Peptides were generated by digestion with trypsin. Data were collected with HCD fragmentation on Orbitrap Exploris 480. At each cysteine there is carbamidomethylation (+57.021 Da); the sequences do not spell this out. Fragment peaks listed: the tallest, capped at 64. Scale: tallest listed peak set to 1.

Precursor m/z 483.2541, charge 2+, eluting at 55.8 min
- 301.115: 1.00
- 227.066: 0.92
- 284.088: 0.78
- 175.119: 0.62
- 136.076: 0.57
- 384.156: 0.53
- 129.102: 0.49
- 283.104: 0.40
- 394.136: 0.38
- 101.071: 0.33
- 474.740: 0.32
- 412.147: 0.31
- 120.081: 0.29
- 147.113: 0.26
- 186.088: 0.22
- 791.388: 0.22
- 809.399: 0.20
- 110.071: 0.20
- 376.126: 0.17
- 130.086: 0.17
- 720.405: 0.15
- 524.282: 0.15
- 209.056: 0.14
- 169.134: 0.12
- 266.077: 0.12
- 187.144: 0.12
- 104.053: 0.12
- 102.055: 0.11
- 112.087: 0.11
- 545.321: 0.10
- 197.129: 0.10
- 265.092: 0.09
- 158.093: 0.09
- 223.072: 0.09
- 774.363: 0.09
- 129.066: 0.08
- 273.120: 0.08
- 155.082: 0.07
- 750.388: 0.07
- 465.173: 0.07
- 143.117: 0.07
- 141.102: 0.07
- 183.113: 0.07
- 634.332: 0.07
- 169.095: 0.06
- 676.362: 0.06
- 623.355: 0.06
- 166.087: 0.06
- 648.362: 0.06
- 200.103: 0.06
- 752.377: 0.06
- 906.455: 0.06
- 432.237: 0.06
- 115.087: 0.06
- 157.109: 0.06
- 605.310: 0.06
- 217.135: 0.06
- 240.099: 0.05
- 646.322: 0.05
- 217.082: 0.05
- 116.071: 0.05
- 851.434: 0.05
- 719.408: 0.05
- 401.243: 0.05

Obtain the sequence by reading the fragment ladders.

The neutral mass is 964.494 Da for the 2+ precursor at m/z 483.2541.

Beginning at water plus a proton (19.018), read the y ions from the C-terminus:
y1 175.119: +156.101 = R
y? 605.310: +430.191 = an unresolved gap
y? 752.377: +147.067 = F
y? 809.399: +57.022 = G
From: last y ion; to: whole peptide (MH+); difference: 156.10 = R

Reading from the N-terminal end, the b series starts at a proton (1.007):
b? 432.237: +431.230 = an unresolved gap
b? 545.321: +113.084 = L/I
b? 676.362: +131.041 = M
b? 791.388: +115.026 = D
Remainder from the last b ion to MH+ minus water: 156.10 = R

b 432.237 plus y 605.310 differs from the neutral mass plus two protons by 71.04 = A

matched_peptide = RGFALMDR; calculated_mass = 964.491 Da. The masses do not tell L from I, so that choice is not read from the ladders.

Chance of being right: 99%
Ion assignments:
immonium M	104.05
immonium R-17	112.09
immonium F	120.08
y1-18	157.11
y1-17	158.09
y1	175.12
y2-17	273.12
b4	432.24
prec-17^2+	474.74
b5	545.32
y5	605.31
b6	676.36
y6	752.38
b7-17	774.36
b7	791.39
y7	809.40